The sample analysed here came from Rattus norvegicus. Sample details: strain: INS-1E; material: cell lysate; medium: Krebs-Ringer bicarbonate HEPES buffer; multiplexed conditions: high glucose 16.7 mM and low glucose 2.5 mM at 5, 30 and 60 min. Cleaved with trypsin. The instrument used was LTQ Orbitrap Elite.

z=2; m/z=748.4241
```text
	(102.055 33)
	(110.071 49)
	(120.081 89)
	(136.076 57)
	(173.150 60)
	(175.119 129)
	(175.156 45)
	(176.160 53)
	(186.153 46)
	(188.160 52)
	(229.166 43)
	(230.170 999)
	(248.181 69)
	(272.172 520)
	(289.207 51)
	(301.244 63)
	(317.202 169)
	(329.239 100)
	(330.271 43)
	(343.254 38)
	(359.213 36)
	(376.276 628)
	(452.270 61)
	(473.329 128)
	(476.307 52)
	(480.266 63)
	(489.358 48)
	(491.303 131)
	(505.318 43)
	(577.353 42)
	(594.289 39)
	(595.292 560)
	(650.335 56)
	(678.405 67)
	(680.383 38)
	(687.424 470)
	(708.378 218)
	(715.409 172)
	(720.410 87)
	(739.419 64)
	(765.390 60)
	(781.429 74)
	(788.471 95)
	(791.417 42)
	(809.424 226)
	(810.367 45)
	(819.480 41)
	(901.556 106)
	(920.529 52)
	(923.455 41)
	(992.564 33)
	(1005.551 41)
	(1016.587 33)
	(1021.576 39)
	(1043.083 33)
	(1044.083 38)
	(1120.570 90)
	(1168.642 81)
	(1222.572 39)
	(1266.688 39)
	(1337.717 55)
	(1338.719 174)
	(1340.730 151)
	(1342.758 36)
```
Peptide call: [TMT6plex]-SYDLTPVDK[TMT6plex]
Reliability: 99%
Modifications: a TMT 6/10/11-plex tag on the N-terminus and a TMT 6/10/11-plex tag on K9; Elemental formula: C62[13C]8H112N12[15N]2O21; Calculated mass: 1494.8336 Da; Mass error: +0.1 ppm; Share of listed intensity explained: 57%; Backbone bonds with an ion: 7 of 8; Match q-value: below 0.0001; Protein match: Sec1 family domain-containing protein 1 (Scfd1, Q62991); Location: 311-319; Protein's organism: Rattus norvegicus; Precursor neutral mass: 1494.834 Da
Peaks accounted for: 376.28 = y_1; 491.30 = y_2; 687.42 = y_4; 788.47 = y_5; 901.56 = y_6; 1016.59 = y_7; 317.20 = b_1; 480.27 = b_2; 595.29 = b_3; 708.38 = b_4; 809.42 = b_5; 1005.55 = b_7; 1120.57 = b_8; 791.42 = b_5-H2O; 289.21 = a_1; 452.27 = a_2; 680.38 = a_4; 781.43 = a_5; 739.42 = precursor-H2O++; 136.08 = immonium Y; 230.17 = tag ion